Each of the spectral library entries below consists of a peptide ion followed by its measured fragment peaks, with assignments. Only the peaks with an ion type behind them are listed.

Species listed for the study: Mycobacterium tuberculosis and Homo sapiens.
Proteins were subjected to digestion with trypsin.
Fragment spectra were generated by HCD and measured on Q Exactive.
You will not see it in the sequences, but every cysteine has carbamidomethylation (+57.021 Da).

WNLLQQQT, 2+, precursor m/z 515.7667
```
pic 101.071 / 56 [imm Q]
pic 120.065 / 33 [y_1+]
pic 159.091 / 70 [imm W]
pic 230.113 / 41 [y_2-H2O+]
pic 231.097 / 33 [y_2-NH3+]
pic 284.102 / 45 [b_2-NH3+]
pic 301.128 / 100 [b_2+]
pic 341.216 / 12 [int. NLL]
pic 355.233 / 17 [int. LLQ]
pic 358.170 / 35 [y_3-H2O+]
pic 397.187 / 17 [b_3-NH3+]
pic 414.212 / 65 [b_3+]
pic 510.268 / 16 [b_4-NH3+]
pic 527.296 / 19 [b_4+]
pic 712.394 / 22 [y_6-H2O+]
```
Match confidence: very likely, 95%

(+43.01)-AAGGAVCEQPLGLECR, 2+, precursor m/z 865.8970
```
pic 101.071 / 7 [imm Q]
pic 115.050 / 8 [b_1+]
pic 129.066 / 6 [int. AG]
pic 133.043 / 8 [imm C(cam)]
pic 158.092 / 6 [a_2+]
pic 175.118 / 19 [y_1+]
pic 186.087 / 26 [b_2+]
pic 243.108 / 23 [b_3+]
pic 257.123 / 24 [int. AGGA]
pic 260.106 / 8 [int. VC]
pic 285.156 / 5 [int. GGAV]
pic 290.079 / 10 [int. CE]
pic 300.129 / 91 [b_4+]
pic 335.148 / 26 [y_2+]
pic 371.166 / 67 [b_5+]
pic 418.137 / 16 [int. CEQ]
pic 464.191 / 21 [y_3+]
pic 470.235 / 12 [b_6+]
pic 517.206 / 4 [int. VCEQ]
pic 577.274 / 8 [y_4+]
pic 634.295 / 31 [y_5+]
pic 747.383 / 5 [y_6+]
pic 827.408 / 5 [y_7-NH3+]
pic 844.432 / 100 [y_7+]
pic 954.484 / 5 [y_8-H2O+]
pic 955.466 / 10 [y_8-NH3+]
pic 972.490 / 22 [y_8+]
pic 1101.533 / 23 [y_9+]
pic 1244.537 / 5 [y_10-NH3+]
pic 1261.563 / 57 [y_10+]
pic 1360.626 / 21 [y_11+]
```
Match confidence: very likely, 90%

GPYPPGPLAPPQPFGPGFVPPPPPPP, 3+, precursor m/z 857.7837
```
pic 116.070 / 9 [y_1+]
pic 120.081 / 24 [imm F]
pic 127.086 / 7 [a_2+]
pic 136.075 / 24 [imm Y]
pic 155.081 / 23 [b_2+]
pic 195.112 / 23 [y_2-H2O+]
pic 212.103 / 8 [int. GPG]
pic 213.123 / 70 [y_2+]
pic 217.133 / 21 [int. PF-CO]
pic 226.118 / 6 [int. PQ]
pic 245.128 / 10 [int. PF]
pic 302.149 / 32 [int. PFG]
pic 310.175 / 100 [y_3+]
pic 318.145 / 5 [b_3+]
pic 323.170 / 23 [int. PPQ]
pic 407.227 / 67 [y_4+]
pic 456.223 / 7 [int. PFGPG]
pic 462.272 / 9 [int. PPGPL]
pic 498.272 / 6 [int. PGFVP]
pic 504.280 / 94 [y_5+]
pic 533.307 / 19 [int. PPGPLA]
pic 601.332 / 17 [y_6+]
pic 698.385 / 30 [y_7+]
pic 779.406 / 8 [b_8+]
pic 822.454 / 12 [a_9+]
pic 850.443 / 55 [b_9+]
pic 1144.612 / 8 [a_12+]
pic 1172.607 / 45 [b_12+]
pic 1473.751 / 8 [b_15+]
pic 1474.746 / 8 [b_15+ isotope]
```
Match confidence: near certain, 99%

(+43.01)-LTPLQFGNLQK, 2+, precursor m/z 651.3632
```
pic 101.071 / 14 [imm Q]
pic 120.081 / 100 [imm F]
pic 129.102 / 37 [a_1+]
pic 130.086 / 8 [y_1-NH3+]
pic 147.112 / 13 [y_1+]
pic 157.097 / 30 [b_1+]
pic 183.149 / 23 [int. PL-CO]
pic 211.143 / 11 [int. PL]
pic 240.134 / 7 [b_2-H2O+]
pic 242.149 / 6 [int. LQ]
pic 257.160 / 5 [y_2-H2O+]
pic 258.144 / 9 [b_2+]
pic 275.170 / 4 [y_2+]
pic 339.201 / 12 [int. PLQ]
pic 388.253 / 6 [y_3+]
pic 409.209 / 7 [y_7-NH3++]
pic 522.795 / 8 [y_9++]
pic 559.318 / 10 [y_5+]
pic 706.388 / 17 [y_6+]
pic 817.413 / 30 [y_7-NH3+]
pic 834.444 / 11 [y_7+]
pic 896.454 / 5 [b_8-H2O+]
pic 914.464 / 32 [b_8+]
pic 947.533 / 8 [y_8+]
pic 1044.582 / 17 [y_9+]
```
Match confidence: very likely, 85%